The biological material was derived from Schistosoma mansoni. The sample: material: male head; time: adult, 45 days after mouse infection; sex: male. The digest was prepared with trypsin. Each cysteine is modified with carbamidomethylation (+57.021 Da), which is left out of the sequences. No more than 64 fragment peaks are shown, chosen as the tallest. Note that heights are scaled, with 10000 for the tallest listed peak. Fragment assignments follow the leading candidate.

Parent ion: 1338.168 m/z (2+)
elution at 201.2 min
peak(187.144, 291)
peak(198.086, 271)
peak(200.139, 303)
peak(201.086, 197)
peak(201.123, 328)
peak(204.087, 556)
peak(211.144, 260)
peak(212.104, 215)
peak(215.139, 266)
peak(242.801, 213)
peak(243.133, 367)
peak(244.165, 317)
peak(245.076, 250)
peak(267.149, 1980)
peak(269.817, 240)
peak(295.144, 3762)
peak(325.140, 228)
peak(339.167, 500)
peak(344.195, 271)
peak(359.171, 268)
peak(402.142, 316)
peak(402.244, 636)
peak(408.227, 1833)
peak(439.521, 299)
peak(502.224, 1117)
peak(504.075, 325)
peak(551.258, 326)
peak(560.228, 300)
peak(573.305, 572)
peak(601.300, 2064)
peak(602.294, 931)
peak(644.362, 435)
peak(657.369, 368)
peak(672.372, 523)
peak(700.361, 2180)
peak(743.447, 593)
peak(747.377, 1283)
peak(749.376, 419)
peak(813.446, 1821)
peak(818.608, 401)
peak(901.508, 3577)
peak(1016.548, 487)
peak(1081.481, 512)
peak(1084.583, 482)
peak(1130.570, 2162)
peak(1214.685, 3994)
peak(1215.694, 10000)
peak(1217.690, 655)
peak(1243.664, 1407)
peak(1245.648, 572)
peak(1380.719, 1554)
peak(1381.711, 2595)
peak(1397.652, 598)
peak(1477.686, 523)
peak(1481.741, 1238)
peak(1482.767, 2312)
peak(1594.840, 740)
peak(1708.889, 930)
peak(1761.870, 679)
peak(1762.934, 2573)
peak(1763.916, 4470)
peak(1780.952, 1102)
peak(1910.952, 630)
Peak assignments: y3 +NLR 402.244; y5 +LE 644.362; y6 +V 743.447; y8 +AS 901.508; y9 +D 1016.548; y10 +N 1130.570; y11 +L 1243.664; y12 +H 1380.719; y13 +T 1481.741; y14 +L 1594.840; y15 +N 1708.889; y17 +MA 1910.952; b2 +FF 295.144; b3 +L 408.227; b9 1081.481; y7-17 813.446; y16-17 1762.934; b6-18 747.377; a2 267.149; y12+i 1381.711
Peptide candidates:
  FFLIEDMANLTHLNDASVLENLR 0.90
Calculated monoisotopic mass: 2674.3425 Da; Explained intensity: 43%